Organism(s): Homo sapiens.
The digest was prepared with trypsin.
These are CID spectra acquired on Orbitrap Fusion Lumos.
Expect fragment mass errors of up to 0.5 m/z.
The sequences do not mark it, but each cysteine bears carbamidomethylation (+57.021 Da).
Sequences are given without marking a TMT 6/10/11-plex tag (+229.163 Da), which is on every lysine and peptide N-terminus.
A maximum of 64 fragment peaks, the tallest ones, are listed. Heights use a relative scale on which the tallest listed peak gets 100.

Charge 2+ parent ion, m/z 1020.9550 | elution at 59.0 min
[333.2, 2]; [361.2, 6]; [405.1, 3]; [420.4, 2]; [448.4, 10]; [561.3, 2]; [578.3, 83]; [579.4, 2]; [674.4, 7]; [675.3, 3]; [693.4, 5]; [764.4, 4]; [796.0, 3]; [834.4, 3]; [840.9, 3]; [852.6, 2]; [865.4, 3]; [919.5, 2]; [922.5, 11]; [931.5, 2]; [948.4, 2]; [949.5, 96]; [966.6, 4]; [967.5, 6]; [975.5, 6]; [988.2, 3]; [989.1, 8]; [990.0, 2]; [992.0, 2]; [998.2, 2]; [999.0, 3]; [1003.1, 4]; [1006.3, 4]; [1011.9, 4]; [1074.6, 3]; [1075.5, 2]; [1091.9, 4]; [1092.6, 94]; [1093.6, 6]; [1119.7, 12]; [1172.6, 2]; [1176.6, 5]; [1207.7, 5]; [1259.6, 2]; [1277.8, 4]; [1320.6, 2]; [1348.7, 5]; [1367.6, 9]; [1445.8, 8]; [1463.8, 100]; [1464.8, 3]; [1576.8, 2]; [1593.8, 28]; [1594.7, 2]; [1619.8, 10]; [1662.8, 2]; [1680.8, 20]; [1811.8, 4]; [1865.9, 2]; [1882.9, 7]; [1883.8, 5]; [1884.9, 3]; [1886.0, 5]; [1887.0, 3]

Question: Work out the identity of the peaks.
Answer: y5 (578.3), y6 +D (693.4), y7 +A (764.4), y8 +T (865.4), y9 +G (922.5), y11 +GL (1092.6), y12 +D (1207.7), y13 +C (1367.6), y15 +PE (1593.8), y16 +S (1680.8), y16(2+) (840.9), b1 +M (361.2), b2 +S (448.4), b4 +PE (674.4), b5 +C (834.4), b6 +D (949.5), b8 +GL (1119.7), b9 +G (1176.6), b10 +T (1277.8), b11 +A (1348.7), b12 +D (1463.8), b14 +GV (1619.8), y5-NH3 (561.3), y11-H2O (1074.6), y15-NH3 (1576.8), y16-H2O (1662.8), b6-H2O (931.5), b10-H2O (1259.6), b12-H2O (1445.8), a1 (333.2), a2 (420.4), y5 iso1 (579.4), y11 iso1 (1093.6), b12 iso1 (1464.8), y15 iso1 (1594.7)

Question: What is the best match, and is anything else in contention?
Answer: MSPECDGLGTADGVCSR
P(correct): 99%
Other possibilities: nothing close

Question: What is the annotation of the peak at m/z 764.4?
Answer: m/z 764.4 is due to y7, that is, the last 7 residues (ADGVCSR), charge 1+.